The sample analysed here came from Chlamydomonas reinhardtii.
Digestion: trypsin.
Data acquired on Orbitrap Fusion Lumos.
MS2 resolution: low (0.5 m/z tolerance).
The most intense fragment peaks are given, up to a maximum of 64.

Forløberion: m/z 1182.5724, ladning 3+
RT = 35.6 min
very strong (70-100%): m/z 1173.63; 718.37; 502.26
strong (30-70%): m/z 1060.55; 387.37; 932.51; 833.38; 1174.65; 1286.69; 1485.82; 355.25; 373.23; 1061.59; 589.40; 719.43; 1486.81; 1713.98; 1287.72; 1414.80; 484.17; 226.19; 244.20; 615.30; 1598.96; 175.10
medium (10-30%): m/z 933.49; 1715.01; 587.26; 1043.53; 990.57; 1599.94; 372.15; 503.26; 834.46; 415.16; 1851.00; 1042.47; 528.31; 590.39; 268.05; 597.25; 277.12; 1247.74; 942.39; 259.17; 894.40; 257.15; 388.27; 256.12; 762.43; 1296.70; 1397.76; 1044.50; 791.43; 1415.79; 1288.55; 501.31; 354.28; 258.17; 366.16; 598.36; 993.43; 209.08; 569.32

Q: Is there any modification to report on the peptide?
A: Yes. Present: oxidation on M13.

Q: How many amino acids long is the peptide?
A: The peptide has 31 residues.

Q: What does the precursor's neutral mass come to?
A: By the relation M = (m/z − 1.00728) × 3, M is 3544.695 Da.

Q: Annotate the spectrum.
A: y1 +R = 175.10 | y3 +IV = 387.37 | y5 +SD = 589.40 | y6 +E = 718.37 | y7 +D = 833.38 | y8 +V = 932.51 | y9 +Q = 1060.55 | y10 +L = 1173.63 | y11 +L = 1286.69 | y12 +Q = 1414.80 | y13 +A = 1485.82 | y14 +L = 1598.96 | y15 +D = 1713.98 | y16 +H = 1851.00 | b2 +DK = 244.20 | b3 +E = 373.23 | b5 +EI = 615.30 | b6 +F = 762.43 | b8 +EV = 990.57 | y2-H2O = 256.12 | y2-NH3 = 257.15 | y9-H2O = 1042.47 | y9-NH3 = 1043.53 | y12-NH3 = 1397.76 | b2-H2O = 226.19 | b3-H2O = 355.25 | b5-H2O = 597.25 | b4 or y4 = 502.26 | y10^2+ or a5 = 587.26 | y3 13C = 388.27 | y5 13C = 590.39 | y6 13C = 719.43 | y7 13C = 834.46 | y8 13C = 933.49 | y9-NH3 13C = 1044.50 | y9 13C = 1061.59 | y10 13C = 1174.65 | y11 13C = 1287.72 | y12 13C = 1415.79 | y13 13C = 1486.81 | y14 13C = 1599.94 | y15 13C = 1715.01

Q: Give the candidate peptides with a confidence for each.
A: {"DKEEIFEVGDEGM[Oxidation]SLHDLAQLLQVDESDIVR": 0.98}

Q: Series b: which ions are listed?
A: b2, b3, b5, b6 and b8.